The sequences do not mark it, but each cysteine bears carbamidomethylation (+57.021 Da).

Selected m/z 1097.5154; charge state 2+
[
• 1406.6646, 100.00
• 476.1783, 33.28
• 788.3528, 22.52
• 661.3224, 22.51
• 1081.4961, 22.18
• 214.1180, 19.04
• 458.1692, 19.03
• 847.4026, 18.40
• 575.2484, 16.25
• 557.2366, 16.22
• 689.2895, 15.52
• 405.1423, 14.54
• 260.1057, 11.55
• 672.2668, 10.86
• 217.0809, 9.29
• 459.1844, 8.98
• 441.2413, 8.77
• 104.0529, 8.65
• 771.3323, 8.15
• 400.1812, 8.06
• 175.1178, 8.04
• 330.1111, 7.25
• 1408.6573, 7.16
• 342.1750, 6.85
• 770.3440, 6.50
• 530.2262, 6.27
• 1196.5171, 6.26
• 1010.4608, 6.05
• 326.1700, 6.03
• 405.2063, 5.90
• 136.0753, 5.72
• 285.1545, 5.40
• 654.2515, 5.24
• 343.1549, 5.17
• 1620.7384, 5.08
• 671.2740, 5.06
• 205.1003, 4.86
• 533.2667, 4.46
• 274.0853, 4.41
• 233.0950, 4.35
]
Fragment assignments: 104.0529 = Imm-M, 136.0753 = Imm-Y, 175.1178 = y1, 205.1003 = int(TM-CO), 214.1180 = int(VN), 217.0809 = b2, 233.0950 = int(TM), 260.1057 = int(MGA), 285.1545 = int(AVN), 326.1700 = int(PID), 330.1111 = b3-H2O, 342.1750 = int(GAVN), 405.1423 = b4, 405.2063 = y3, 458.1692 = b5-H2O, 476.1783 = b5, 533.2667 = y4, 557.2366 = b6-H2O, 575.2484 = b6, 661.3224 = y6, 671.2740 = b7-H2O, 672.2668 = b7-NH3, 689.2895 = b7, 770.3440 = b8-H2O, 771.3323 = b8-NH3, 788.3528 = b8, 847.4026 = y7, 1010.4608 = y8, 1081.4961 = y9, 1196.5171 = y10, 1406.6646 = y12
Possible sequences: {"DTMGAVNVPIDAYWGAQTER": "almost certain"}
Formula: C95H144N26O32S
Calculated mass: 2193.0161 Da
Precursor mass error: +0.1 ppm
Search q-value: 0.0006
Precursor neutral mass: 2193.016 Da
Order taken from the database: D1-T2, M3-G4, P9-I10, G15-A16, T18-E19

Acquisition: Protein digestion was performed with trypsin. These spectra were measured on Q Exactive. Processing: isotope clusters collapsed and converted to charge 1; other peaks left as measured.